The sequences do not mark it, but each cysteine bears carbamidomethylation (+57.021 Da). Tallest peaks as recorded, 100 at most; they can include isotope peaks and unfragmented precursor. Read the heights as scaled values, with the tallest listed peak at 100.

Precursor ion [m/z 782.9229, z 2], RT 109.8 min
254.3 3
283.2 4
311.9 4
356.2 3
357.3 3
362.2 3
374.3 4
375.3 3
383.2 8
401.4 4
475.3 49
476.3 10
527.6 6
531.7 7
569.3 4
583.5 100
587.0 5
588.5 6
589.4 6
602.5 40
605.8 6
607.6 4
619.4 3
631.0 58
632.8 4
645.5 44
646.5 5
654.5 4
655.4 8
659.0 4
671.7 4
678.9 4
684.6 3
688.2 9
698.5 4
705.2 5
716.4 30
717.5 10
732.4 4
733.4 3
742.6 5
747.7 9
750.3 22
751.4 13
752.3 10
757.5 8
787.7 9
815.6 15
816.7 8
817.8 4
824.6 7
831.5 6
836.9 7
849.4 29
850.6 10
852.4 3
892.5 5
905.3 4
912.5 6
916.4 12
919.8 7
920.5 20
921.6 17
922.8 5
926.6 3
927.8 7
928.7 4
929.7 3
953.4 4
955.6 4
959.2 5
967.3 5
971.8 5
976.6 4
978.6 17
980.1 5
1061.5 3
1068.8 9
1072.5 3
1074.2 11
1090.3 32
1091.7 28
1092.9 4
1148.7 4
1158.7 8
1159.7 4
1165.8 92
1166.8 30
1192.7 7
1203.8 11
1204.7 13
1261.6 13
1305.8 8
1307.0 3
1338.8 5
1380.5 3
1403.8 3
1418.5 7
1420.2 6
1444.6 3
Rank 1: [Formyl]-YLGPQYVAGITNLK
Reliability: very likely, 90%
Close rivals: none
Modified residues: formylation on the N-terminus; Chemical formula: C73H113N17O21; Precursor error: +1.0 ppm; Backbone bonds with an ion: 9 of 13; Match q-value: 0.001; Protein: Lactotransferrin (LTF, P02788); Species: Homo sapiens; Measured neutral mass: 1563.831 Da; Residues whose order the peaks leave open: Y1-L2, P4-Q5, N12-K14
Fragment ions: 362.2 -> b3 | 374.3 -> y3 | 475.3 -> y4 | 476.3 -> y4 iso1 | 569.3 -> b5-H2O | 588.5 -> y5 | 602.5 -> y11++ | 631.0 -> y12++ | 645.5 -> y6 | 646.5 -> y6 iso1 | 698.5 -> y7-H2O | 716.4 -> y7 | 717.5 -> y7 iso1 | 732.4 -> b6-H2O | 750.3 -> b6 | 751.4 -> b6 iso1 | 815.6 -> y8 | 816.7 -> y8 iso1 | 831.5 -> b7-H2O | 849.4 -> b7 | 892.5 -> a8 | 920.5 -> b8 | 978.6 -> y9 | 1072.5 -> b10-H2O | 1203.8 -> y11

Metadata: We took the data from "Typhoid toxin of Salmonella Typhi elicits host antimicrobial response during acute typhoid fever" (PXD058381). The sample was taken from Homo sapiens. Digest: trypsin. Fragment spectra were generated by CID and measured on LTQ Orbitrap Elite. MS2 resolution: low (0.5 m/z tolerance).